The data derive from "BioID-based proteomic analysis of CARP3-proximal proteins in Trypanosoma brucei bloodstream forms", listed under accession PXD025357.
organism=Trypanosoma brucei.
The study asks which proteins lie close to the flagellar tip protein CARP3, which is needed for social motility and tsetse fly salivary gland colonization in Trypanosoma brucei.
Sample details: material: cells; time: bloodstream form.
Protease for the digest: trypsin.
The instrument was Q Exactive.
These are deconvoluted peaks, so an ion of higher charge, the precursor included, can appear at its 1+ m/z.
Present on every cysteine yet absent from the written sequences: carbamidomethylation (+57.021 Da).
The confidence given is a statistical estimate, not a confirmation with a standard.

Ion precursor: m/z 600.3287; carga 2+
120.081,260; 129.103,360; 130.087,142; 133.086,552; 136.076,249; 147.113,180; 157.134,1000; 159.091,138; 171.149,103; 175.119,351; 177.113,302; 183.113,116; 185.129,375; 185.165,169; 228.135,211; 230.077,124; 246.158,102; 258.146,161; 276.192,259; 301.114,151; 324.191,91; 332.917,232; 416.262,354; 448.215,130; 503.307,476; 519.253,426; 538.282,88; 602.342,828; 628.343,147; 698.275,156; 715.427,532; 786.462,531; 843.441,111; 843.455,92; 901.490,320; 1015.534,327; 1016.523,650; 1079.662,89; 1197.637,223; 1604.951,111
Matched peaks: y1 +R at 175.12, y2 +A at 246.16, y4 +AV at 416.26, y5 +W at 602.34, y6 +L at 715.43, y7 +A at 786.46, y8 +D at 901.49, y9 +N at 1015.53, b2 +AL at 185.13, a2 at 157.13, int. LN at 228.14, int. ND at 230.08, int. NDA at 301.11, imm. W at 159.09
Candidate: ALNDALWAVAR (99%)
Modified residues: none
Elemental formula: C54H86N16O15
Error: -2.5 ppm
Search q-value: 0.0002
Protein match: T-complex protein 1 subunit alpha (Tb11.01.8510, Q381B0)
Residues: 348-358
Residues whose order the peaks leave open: A1-L2, A8-V9